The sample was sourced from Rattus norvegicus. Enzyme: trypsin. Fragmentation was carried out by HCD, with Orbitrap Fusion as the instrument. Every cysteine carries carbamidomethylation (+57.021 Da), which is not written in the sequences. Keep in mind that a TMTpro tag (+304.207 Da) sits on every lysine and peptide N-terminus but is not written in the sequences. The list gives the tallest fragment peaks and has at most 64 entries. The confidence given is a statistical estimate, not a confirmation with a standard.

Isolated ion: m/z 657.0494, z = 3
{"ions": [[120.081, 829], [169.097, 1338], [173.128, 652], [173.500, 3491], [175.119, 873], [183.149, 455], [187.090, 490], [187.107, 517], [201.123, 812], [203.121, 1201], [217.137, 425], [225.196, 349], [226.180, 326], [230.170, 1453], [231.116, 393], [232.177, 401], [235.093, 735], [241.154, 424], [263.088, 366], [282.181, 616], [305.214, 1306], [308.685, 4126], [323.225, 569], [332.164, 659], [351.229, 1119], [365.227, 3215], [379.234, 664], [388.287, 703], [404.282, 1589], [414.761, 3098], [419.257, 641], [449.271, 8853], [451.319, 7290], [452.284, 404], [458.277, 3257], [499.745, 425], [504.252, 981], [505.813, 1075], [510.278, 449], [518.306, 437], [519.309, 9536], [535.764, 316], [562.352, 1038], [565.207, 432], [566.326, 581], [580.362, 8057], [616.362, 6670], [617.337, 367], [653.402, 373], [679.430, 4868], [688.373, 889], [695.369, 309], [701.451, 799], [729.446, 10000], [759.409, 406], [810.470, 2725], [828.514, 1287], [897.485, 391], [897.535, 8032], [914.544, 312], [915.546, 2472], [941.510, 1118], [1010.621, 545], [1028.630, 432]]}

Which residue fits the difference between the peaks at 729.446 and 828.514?
The gap equals 99.068 and corresponds to valine (V), which has a residue mass of 99.068.

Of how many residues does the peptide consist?
It has 12 residues.

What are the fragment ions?
y1 +K: 451.319
y2 +E: 580.362
y3 +V: 679.430
y4 +M: 810.470
y5 +M: 941.510
b1 +V: 404.282
b2 +D: 519.309
b3 +P: 616.362
b4 +L: 729.446
b5 +V: 828.514
b6 +S: 915.546
b7 +L: 1028.630
y2-H2O: 562.352
b6-H2O: 897.535
b7-H2O: 1010.621
a4: 701.451
internal VS-H2O: 169.097
internal SL-CO: 173.128
internal VS: 187.107
internal SL: 201.123
internal MV-CO: 203.121
internal MV: 231.116
internal MM-CO: 235.093
internal MM: 263.088
internal SLM: 332.164
intact tag: 305.214

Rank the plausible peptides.
VDPLVSLMMVEK - 99%

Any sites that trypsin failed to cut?
No missed cleavages.

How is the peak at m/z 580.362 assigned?
At m/z 580.362: y2, corresponding to the last 2 residues (EK), charge 1+.